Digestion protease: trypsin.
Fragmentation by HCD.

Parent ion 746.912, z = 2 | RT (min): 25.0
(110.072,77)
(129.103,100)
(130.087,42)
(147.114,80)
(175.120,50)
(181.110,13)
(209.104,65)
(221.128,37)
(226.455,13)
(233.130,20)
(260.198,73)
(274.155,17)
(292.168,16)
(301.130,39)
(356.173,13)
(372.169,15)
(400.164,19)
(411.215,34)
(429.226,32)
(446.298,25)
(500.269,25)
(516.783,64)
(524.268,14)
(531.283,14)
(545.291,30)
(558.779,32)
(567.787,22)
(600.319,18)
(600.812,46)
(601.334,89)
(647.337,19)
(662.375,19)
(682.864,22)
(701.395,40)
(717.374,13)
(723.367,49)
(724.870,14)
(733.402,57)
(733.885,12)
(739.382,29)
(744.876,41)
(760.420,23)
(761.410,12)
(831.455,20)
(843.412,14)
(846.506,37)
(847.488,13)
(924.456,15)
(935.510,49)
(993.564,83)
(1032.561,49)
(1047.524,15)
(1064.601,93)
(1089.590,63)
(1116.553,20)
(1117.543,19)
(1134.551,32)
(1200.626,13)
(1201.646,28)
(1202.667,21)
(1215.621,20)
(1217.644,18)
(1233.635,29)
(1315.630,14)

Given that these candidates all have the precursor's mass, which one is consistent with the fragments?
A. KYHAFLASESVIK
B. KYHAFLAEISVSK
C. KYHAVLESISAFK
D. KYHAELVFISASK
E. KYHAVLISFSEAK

KYHAFLASESVIK, labeled A. Matched b and y ions stand at 22 for A, 15 for B, 10 for C, 9 for D and 9 for E.

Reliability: very strong
Fragment annotation:
Imm-H: 110.072
y1-H2O+: 129.103
y1-NH3+: 130.087
y1+: 147.114
internal HA-CO: 181.110
internal HA: 209.104
y2+: 260.198
b2-H2O+: 274.155
b2+: 292.168
internal YH: 301.130
internal HAF: 356.173
internal YHA: 372.169
b3-H2O+: 411.215
b3+: 429.226
y4+: 446.298
b4+: 500.269
b9++: 524.268
b10-H2O++: 558.779
b10++: 567.787
y11++: 601.334
b5+: 647.337
y6+: 662.375
y12++: 682.864
y7+: 733.402
b6+: 760.420
b7+: 831.455
y8+: 846.506
y9+: 993.564
b9+: 1047.524
y10+: 1064.601
b10-H2O+: 1116.553
b10-NH3+: 1117.543
b10+: 1134.551
y11+: 1201.646
b11-H2O+: 1215.621
b11+: 1233.635